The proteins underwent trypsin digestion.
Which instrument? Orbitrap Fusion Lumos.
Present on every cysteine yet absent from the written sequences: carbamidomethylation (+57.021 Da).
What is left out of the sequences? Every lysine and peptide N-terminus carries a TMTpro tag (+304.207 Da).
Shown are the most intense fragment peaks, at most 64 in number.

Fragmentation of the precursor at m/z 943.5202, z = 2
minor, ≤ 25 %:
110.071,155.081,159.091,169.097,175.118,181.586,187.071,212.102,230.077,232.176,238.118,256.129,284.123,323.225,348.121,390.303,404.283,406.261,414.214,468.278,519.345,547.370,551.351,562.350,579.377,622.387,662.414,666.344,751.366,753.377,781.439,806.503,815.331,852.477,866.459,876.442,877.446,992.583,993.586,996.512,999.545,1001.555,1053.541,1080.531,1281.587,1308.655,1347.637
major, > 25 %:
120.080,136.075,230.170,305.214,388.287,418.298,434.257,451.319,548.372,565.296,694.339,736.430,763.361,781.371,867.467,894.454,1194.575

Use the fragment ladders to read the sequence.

The neutral mass calculated from the precursor m/z 943.5202 and charge 2+ is 1885.026 Da.

y fragments, read from the C-terminus, starting with one water and one proton (19.018):
y1 451.319: +432.301 = K(+304.21)
y2 579.377: +128.058 = Q
y4 806.503: +227.126 = a gap that could be A + R, or L/I + N, or Q + V
y5 992.583: +186.080 = W
MH+ - last y ion: 893.45 = a gap (residues unknown)

Beginning at a proton (1.007), read the b ions from the N-terminus:
b1 434.257: +433.250 = E with the terminal +304.21
b2 565.296: +131.039 = M
b3 694.339: +129.043 = E
b4 781.371: +87.032 = S
b5 894.454: +113.083 = L/I
b6 1080.531: +186.077 = W
b7 1194.575: +114.044 = N
MH+ minus water minus the last b ion: 673.45 = a gap (residues unknown)

b 1194.575 plus y 579.377 differs from the neutral mass plus two protons by 113.09 = L/I

The matching peptide is EMESIWNLQK; 1885.026 Da is its calculated mass. Note that the steps do not separate L from I.

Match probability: 99%
Marked peaks: immonium W 159.091, whole tag 305.214, int MES 348.121, a1 406.261, int IWN 414.214, b1 434.257, y1 451.319, y2-NH3 562.350, b2 565.296, y2 579.377, a3 666.344, b3 694.339, a4 753.377, b4-H2O 763.361, b4 781.371, y4 806.503, a5 866.459, b5-H2O 876.442, b5 894.454, y5 992.583, b6 1080.531, b7 1194.575